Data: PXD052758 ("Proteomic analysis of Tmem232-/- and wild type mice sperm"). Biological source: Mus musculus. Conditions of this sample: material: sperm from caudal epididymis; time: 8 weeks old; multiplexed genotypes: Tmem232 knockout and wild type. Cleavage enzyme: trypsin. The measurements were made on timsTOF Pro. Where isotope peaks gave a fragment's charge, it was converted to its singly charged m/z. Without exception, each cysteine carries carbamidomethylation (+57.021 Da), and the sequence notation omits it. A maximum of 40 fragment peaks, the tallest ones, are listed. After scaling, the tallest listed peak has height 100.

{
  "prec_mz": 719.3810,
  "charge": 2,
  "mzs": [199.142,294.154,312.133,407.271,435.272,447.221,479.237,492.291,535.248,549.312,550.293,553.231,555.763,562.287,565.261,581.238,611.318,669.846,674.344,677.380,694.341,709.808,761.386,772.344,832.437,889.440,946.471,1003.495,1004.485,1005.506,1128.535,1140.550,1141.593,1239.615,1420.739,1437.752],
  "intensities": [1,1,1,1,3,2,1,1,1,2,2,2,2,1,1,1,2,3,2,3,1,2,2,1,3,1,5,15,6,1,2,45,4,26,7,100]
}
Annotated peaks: 199.142 is b2, 294.154 is int(VHG), 435.272 is b4, 492.291 is b5, 549.312 is b6, 611.318 is y13-18^2, 669.846 is y14^2, 677.380 is b8, 761.386 is y7, 832.437 is y8, 889.440 is y9, 946.471 is y10, 1003.495 is y11, 1140.550 is y12, 1239.615 is y13, 1437.752 is p
Top candidate: VVVHGGGASNISANR (99%)
Modifications: none | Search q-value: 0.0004 | Species: Mus musculus | Peptide ends: one end was not made by the enzyme